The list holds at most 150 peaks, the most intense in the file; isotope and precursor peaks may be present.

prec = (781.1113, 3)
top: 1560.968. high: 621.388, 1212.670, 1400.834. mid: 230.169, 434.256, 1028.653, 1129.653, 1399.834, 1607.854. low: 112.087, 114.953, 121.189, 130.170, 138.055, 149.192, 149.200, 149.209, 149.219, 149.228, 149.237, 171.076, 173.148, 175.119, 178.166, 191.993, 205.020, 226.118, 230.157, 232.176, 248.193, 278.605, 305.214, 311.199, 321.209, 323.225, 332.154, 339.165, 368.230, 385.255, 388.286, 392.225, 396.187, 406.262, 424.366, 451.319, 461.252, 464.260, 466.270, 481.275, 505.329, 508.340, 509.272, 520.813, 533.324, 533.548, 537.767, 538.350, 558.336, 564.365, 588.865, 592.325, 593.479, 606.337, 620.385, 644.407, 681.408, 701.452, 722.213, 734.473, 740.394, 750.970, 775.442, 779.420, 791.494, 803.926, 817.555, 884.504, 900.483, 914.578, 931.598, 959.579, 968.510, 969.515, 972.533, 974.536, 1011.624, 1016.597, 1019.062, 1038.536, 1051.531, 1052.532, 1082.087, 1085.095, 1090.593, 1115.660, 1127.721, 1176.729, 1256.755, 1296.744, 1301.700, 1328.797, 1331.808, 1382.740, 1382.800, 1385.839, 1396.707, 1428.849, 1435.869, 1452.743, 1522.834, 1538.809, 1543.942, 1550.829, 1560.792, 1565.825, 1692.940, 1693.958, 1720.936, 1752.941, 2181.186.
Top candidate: no confident match

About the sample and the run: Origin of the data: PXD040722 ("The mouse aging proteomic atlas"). Sample organism: Mus musculus. Recorded for this sample: strain: C57BL/6J; genotype: wild type; mixed in run: ages 6, 15, 24 and 30 months. Digested with trypsin. What were the spectra measured on? Orbitrap Fusion Lumos.